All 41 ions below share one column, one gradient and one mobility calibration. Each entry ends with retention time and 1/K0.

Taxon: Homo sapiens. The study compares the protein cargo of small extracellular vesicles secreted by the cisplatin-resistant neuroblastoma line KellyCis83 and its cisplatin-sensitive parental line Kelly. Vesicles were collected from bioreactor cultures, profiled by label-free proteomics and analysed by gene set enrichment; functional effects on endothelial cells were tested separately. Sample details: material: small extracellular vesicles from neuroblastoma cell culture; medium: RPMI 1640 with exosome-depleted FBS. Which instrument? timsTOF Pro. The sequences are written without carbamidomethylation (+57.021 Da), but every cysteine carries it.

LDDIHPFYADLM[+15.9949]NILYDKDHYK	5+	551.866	45.0	0.855
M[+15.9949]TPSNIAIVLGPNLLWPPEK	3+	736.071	55.3	1.046
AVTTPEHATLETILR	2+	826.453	31.8	1.069
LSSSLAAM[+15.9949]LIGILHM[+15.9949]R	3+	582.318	49.9	0.865
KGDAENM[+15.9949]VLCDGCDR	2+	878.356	13.4	1.052
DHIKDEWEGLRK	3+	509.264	16.2	0.805
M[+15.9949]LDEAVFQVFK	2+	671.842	44.1	0.969
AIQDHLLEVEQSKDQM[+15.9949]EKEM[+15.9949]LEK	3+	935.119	23.4	1.112
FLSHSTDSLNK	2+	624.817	13.1	0.930
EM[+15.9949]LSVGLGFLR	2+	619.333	43.6	0.932
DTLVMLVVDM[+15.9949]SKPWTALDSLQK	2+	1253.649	55.7	1.381
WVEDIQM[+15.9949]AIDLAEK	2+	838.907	46.1	1.073
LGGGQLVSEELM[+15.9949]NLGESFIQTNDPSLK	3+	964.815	57.6	1.116
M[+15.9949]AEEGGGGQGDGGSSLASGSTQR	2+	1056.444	11.3	1.127
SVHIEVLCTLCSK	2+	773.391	31.6	1.032
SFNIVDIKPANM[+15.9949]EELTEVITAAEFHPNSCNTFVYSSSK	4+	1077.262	50.9	1.169
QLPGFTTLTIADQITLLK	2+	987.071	56.9	1.200
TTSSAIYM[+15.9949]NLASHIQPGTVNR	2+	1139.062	33.0	1.299
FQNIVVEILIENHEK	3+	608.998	47.4	0.895
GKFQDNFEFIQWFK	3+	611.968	49.3	0.827
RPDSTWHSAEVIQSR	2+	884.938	16.3	1.063
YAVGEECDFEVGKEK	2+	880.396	22.2	1.122
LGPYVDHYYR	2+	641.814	20.4	0.972
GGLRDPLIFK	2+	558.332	29.8	0.887
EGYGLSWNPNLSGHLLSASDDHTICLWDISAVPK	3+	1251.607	52.0	1.123
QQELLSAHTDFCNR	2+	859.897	22.6	1.117
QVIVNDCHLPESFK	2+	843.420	26.4	1.084
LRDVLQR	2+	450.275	12.7	0.807
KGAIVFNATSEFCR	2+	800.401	28.4	1.037
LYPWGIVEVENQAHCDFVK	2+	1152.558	44.1	1.353
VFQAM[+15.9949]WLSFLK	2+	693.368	51.9	1.014
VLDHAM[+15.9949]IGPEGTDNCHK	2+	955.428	13.2	1.107
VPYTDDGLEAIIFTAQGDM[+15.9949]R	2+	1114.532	49.5	1.218
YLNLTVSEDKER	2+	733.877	20.9	1.011
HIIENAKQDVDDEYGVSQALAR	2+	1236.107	27.9	1.254
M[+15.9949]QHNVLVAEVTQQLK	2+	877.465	31.4	1.112
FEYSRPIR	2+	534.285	15.0	0.850
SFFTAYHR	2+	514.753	20.0	0.851
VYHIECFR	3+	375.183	19.7	0.731
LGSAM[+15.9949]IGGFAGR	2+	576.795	23.8	0.876
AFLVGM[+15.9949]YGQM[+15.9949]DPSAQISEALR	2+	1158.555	43.0	1.262